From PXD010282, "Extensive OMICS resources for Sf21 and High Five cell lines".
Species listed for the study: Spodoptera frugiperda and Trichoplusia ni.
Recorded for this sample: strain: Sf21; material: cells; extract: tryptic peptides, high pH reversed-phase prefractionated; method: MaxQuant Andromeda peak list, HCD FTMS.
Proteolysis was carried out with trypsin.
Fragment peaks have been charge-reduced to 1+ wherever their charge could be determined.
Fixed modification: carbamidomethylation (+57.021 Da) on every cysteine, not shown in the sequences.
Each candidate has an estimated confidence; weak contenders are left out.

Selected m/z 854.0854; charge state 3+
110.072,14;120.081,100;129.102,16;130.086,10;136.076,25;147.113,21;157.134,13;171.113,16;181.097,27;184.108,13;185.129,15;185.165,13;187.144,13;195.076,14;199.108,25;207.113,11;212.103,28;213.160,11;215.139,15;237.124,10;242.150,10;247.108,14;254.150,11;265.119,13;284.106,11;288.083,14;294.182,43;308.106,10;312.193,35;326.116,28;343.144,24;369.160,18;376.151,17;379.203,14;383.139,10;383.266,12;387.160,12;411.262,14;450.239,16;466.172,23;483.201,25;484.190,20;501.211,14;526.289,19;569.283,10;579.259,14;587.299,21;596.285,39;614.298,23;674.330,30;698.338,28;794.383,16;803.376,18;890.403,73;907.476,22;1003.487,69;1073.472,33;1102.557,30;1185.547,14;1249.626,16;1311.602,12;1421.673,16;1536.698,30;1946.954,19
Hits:
* NPMGTIPTLVDGDFVISESHATMK (0.99)
Chemical formula: C111H178N28O37S2; Calculated mass: 2559.2349 Da; Bonds covered: 16 of 23
Fragment matches:
110.072,14 H immonium;120.081,100 F immonium;129.102,16 y1-H2O;130.086,10 y1-NH3;136.076,25 n/a;147.113,21 y1;157.134,13 n/a;171.113,16 internal-PT-CO;181.097,27 y3-H2O 2+;184.108,13 a2;185.129,15 n/a;185.165,13 internal-LV-CO;187.144,13 internal-TI-CO;195.076,14 b2-NH3;199.108,25 internal-PT;207.113,11 n/a;212.103,28 b2;213.160,11 internal-LV;215.139,15 internal-TI;237.124,10 n/a;242.150,10 n/a;247.108,14 n/a;254.150,11 n/a;265.119,13 n/a;284.106,11 n/a;288.083,14 internal-DGD;294.182,43 internal-TIP-H2O;308.106,10 n/a;312.193,35 internal-TIP;326.116,28 b3-NH3;343.144,24 b3;369.160,18 n/a;376.151,17 n/a;379.203,14 y3;383.139,10 b4-NH3;383.266,12 n/a;387.160,12 n/a;411.262,14 internal-PTLV;450.239,16 y4;466.172,23 n/a;483.201,25 b5-H2O;484.190,20 b5-NH3;501.211,14 b5;526.289,19 internal-PTLVD;569.283,10 y5-H2O;579.259,14 n/a;587.299,21 y5;596.285,39 b6-H2O;614.298,23 b6;674.330,30 y6;698.338,28 n/a;794.383,16 b8-H2O;803.376,18 y7;890.403,73 y8;907.476,22 b9-H2O;1003.487,69 y9;1073.472,33 n/a;1102.557,30 y10;1185.547,14 n/a;1249.626,16 y11;1311.602,12 n/a;1421.673,16 y13;1536.698,30 y14;1946.954,19 y18